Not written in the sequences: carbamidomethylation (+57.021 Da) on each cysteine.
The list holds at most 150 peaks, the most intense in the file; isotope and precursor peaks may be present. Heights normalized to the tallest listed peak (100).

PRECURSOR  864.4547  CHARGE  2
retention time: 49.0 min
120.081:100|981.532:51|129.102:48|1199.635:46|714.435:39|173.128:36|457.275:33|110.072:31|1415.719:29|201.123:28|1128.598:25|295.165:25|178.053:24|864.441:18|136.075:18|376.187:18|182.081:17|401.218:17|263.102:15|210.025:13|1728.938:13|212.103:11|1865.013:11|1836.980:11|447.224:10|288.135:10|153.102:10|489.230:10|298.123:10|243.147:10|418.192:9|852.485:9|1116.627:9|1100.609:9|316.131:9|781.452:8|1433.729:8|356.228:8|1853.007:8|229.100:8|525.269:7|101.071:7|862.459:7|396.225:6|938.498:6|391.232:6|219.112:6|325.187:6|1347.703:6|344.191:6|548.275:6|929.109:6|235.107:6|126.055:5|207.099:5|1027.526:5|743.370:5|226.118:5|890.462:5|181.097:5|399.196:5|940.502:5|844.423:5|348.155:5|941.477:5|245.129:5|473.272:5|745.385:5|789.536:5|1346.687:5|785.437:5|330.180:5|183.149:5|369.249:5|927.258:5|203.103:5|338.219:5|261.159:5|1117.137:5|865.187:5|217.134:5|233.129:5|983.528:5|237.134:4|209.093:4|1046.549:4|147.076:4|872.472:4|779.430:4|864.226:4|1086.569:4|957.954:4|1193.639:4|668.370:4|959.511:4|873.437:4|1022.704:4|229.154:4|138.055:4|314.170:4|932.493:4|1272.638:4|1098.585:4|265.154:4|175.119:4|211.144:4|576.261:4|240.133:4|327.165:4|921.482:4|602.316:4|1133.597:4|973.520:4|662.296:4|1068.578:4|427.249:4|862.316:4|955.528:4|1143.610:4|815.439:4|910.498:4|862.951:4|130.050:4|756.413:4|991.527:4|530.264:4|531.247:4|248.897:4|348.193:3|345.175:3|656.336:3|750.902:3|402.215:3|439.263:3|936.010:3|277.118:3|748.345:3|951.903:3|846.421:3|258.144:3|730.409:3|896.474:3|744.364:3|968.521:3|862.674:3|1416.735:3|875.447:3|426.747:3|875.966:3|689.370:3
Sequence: NKITPNLAEFAFSLY [high, 99%]
Chemical formula: C82H122N18O23
Explained intensity: 35%
Bonds covered: 12 of 14
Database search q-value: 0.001
Source protein: Alpha-1-antitrypsin (SERPINA1, P01009)
Protein positions: 48-62
Stretches of unproven order: N1-K2, P5-N6
Fragment annotation: 120.081 is imm. F; 136.075 is imm. Y; 182.081 is y1; 226.118 is b2-NH3; 243.147 is b2; 295.165 is y2; 314.170 is int. LAE; 325.187 is int. PNL; 330.180 is int. FSL-H2O; 338.219 is b3-H2O; 348.155 is int. AEF; 348.193 is int. FSL; 356.228 is b3; 391.232 is b7++; 396.225 is int. PNLA; 426.747 is b8++; 439.263 is b4-H2O; 457.275 is b4; 668.370 is b6; 781.452 is b7; 852.485 is b8; 981.532 is b9; 1100.609 is a10; 1128.598 is b10; 1199.635 is b11; 1346.687 is b12; 1415.719 is b13-H2O; 1433.729 is b13

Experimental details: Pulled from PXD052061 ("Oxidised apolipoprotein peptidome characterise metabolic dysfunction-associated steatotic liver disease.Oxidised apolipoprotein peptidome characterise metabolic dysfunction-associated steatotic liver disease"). Sampled organism(s): Homo sapiens. Sample details: material: serum. The samples were not digested with a protease. Acquired on Q Exactive.